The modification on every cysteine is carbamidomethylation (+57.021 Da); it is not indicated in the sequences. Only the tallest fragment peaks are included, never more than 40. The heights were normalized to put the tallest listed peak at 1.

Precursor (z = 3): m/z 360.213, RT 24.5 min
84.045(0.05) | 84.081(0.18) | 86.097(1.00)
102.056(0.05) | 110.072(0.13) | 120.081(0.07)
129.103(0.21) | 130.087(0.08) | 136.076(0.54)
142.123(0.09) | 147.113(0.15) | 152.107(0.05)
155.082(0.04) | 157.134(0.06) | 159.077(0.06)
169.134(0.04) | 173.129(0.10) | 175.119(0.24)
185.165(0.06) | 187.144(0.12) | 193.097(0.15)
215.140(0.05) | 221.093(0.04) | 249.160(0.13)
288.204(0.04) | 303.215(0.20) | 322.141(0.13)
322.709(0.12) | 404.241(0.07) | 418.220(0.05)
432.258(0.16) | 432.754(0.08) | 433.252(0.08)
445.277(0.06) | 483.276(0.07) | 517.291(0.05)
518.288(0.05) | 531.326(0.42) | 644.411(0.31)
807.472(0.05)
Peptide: LTGYIVEKR (prob. 35%) or ITGYLVEKR (prob. 30%) or ITGYIVEKR (prob. 30%)
These differ only by I and L, which have the same mass.
Precursor neutral mass: 1077.617 Da
Peaks accounted for, assuming the first:
y1 175.119
y2 303.215
y3 432.258
y4 531.326
y5 644.411
y5(2+) 322.709
y6 807.472
y6(2+) 404.241
y7(2+) 432.754
y8(2+) 483.276
b2 215.140
a2 187.144
int(TG) 159.077
int(GY-CO) 193.097
int(GY) 221.093
int(TGY) 322.141
imm E-H2O 84.045
imm K-NH3 84.081
imm L/I 86.097
imm E 102.056
imm Y 136.076
y7(2+) isotope 433.252

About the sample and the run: Sample species: Mus musculus. The study examines brain proteome changes in a creatine transporter (Slc6a8) knockout mouse model of creatine transporter deficiency and the effect of intranasal dodecyl creatine ester treatment. Label-free proteomics was done on cortex, hippocampus, cerebellum, brain stem and muscle from wild-type, vehicle-treated knockout and treated knockout mice (8 per group). This run set holds vehicle-treated knockout and wild-type mice. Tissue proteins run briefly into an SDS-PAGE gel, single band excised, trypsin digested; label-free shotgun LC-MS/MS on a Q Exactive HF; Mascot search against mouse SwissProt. Proteins were proteolysed with trypsin. Instrument: Q Exactive HF, HCD.